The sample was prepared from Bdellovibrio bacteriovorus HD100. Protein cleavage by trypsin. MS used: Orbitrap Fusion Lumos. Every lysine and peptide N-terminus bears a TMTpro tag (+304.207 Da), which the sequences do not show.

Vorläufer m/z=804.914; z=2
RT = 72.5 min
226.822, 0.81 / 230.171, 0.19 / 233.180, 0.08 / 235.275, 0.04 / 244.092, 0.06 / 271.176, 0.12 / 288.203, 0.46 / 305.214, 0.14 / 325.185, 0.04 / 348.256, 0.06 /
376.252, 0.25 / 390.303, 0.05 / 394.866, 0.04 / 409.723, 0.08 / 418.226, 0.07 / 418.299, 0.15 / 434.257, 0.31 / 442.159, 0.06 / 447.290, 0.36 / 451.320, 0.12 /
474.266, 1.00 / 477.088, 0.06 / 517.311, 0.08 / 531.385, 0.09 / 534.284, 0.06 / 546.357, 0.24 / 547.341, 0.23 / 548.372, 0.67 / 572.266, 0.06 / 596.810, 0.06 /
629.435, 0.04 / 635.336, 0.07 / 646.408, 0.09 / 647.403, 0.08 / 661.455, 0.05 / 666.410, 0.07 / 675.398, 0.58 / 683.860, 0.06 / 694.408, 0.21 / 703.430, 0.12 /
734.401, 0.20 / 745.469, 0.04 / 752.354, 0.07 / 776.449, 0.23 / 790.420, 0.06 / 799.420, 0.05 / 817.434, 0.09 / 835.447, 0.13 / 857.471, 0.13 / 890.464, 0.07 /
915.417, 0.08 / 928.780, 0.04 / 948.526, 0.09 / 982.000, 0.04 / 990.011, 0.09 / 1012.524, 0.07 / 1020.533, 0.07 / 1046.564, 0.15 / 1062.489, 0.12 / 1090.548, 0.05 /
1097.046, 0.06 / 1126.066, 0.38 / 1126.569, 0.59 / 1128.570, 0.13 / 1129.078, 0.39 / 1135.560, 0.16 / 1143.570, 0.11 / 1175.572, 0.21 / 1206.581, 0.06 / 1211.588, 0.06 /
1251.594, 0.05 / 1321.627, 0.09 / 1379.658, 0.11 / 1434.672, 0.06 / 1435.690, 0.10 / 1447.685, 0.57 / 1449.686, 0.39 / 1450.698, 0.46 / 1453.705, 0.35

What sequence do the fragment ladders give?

The uncharged mass of the precursor at m/z 804.914 (2+) is 1607.813 Da.

y ladder, read from the C-terminal end, beginning with water plus a proton (19.018):
y2 288.203: +269.185 = possibly L/I + R
y 474.266: +186.063 = possibly W, or A + D, or E + G
y 752.354: +278.088 = possibly D + Y, or M + M(+15.99)
y 915.417: +163.063 = Y
y 1062.489: +147.072 = F
y 1175.572: +113.083 = L/I
Remaining mass between the last y ion and MH+: 433.25 = E with the terminal +304.21

The b ions, taken from the N-terminus, build up from a proton (1.007):
b1 434.257: +433.250 = E with the terminal +304.21
b2 547.341: +113.084 = L/I
b3 694.408: +147.067 = F
b4 857.471: +163.063 = Y
b5 1020.533: +163.062 = Y
b6 1135.560: +115.027 = D
b 1321.627: +186.067 = possibly W, or A + D, or E + G
Last b -> MH+ - H2O (whole peptide): 269.18 = possibly L/I + R

These steps get as far as ELFYYD[186.067 Da][269.185 Da], leaving the gaps open. L = Leu or Ile.

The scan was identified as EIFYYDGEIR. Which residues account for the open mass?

GE accounts for the 186.067 gap (calc. 186.064).
IR accounts for the 269.185 gap (calc. 269.185).
Calculated mass 1607.816 Da; observed 1607.813 Da.

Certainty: secure, 99%
Annotation: y2 288.203 | y4 474.266 | y6 752.354 | y7 915.417 | y8 1062.489 | y9 1175.572 | b1 434.257 | b2 547.341 | b3 694.408 | b4 857.471 | b5 1020.533 | b6 1135.560 | b8 1321.627 | y2-NH3 271.176 | y5-NH3 572.266 | a3 666.410 | internal-YYD 442.159 | cleaved tag 305.214
Further peaks fit a co-eluting peptide: GGDTVTLNETDLTQIPK (3+), giving y1 451.320 | b3 534.284 | y2 548.372 | y3 661.455 | b5 734.401 | b6 835.447 | b7 948.526